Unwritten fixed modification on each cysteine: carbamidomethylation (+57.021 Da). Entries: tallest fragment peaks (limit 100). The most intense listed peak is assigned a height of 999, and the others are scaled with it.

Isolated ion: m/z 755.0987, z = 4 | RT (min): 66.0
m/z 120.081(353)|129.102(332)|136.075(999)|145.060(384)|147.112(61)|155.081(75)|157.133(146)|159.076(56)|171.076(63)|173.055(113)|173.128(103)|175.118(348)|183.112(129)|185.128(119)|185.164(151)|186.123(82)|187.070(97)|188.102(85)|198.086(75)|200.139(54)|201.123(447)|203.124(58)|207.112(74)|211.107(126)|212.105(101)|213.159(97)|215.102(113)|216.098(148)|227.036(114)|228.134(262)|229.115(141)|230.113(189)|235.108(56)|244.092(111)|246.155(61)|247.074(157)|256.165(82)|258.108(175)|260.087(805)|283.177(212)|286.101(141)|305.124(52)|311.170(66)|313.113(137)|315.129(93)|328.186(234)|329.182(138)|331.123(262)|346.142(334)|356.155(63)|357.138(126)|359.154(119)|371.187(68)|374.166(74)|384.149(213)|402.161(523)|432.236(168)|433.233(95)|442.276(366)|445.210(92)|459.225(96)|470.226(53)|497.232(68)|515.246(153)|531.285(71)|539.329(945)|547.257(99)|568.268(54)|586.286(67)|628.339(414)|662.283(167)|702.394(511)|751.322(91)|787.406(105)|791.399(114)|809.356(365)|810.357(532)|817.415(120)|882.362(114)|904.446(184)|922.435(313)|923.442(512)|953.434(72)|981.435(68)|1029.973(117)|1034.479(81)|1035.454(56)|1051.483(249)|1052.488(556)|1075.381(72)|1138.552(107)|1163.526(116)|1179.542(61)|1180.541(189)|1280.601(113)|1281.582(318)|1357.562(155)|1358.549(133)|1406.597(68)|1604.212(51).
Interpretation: SGDAAIVDMVPGKPMCVESFSDYPPLGR with a sodium ion in place of a proton (+21.982 Da); the site is not settled, probability 90%
Matched peaks: 136.075 = Y immonium; 539.329 = y5; 260.087 = b3; 402.161 = b5; 702.394 = y6; 145.060 = b2; 442.276 = y4; 120.081 = F immonium; 175.118 = y1; 331.123 = b4; 384.149 = b5-H2O; 283.177 = int PGK; 904.446 = y8; 258.108 = int DAA; 515.246 = b6; 313.113 = b4-H2O; 817.415 = y7; 882.362 = b9; 244.092 = int GDA; 1138.552 = y10; 315.129 = int GDAA; 751.322 = b8; 256.165 = int AAI; 374.166 = a5; 953.434 = a10; 497.232 = b6-H2O; 981.435 = b10

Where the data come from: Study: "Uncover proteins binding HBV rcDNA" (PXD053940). Sampled organism(s): Homo sapiens. Recorded for this sample: strain: HepG2-NTCP-K7; material: cell extract; time: 5 min; extract: streptavidin bead pull-down, urea elution. Digestion: trypsin. Instrument: Orbitrap Exploris 480 (fragmentation by HCD).